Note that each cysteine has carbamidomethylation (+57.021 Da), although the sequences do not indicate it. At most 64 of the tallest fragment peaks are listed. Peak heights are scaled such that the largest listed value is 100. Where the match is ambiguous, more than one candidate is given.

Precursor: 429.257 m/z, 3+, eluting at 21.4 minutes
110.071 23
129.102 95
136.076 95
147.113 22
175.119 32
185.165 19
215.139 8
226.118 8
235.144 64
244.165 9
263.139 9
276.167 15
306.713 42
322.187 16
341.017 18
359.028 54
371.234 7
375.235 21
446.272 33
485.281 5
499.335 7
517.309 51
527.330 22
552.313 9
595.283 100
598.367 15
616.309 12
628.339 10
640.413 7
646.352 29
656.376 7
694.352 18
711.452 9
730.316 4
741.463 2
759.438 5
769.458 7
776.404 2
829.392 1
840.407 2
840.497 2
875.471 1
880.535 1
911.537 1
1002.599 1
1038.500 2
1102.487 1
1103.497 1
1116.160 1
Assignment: RKLELEAAVTR (99%)
PTMs: none
Chemical formula: C55H100N18O17
Calculated mass: 1284.7514 Da
Bonds covered: 7 of 10
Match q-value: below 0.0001
Species: Homo sapiens
Matched peaks:
m/z 175.119: y1
m/z 276.167: y2
m/z 375.235: y3
m/z 446.272: y4
m/z 499.335: a4
m/z 517.309: y5
m/z 527.330: b4
m/z 628.339: y6-H2O
m/z 640.413: b5
m/z 646.352: y6
m/z 741.463: a6
m/z 759.438: y7
m/z 769.458: b6
m/z 840.497: b7
m/z 911.537: b8

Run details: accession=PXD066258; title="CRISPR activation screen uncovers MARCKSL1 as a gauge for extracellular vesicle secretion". The sample was sourced from Homo sapiens. TurboID streptavidin pull-down gel bands; reduction, alkylation, in-gel trypsin digestion. Enzyme used for proteolysis: trypsin. Fragmentation: HCD.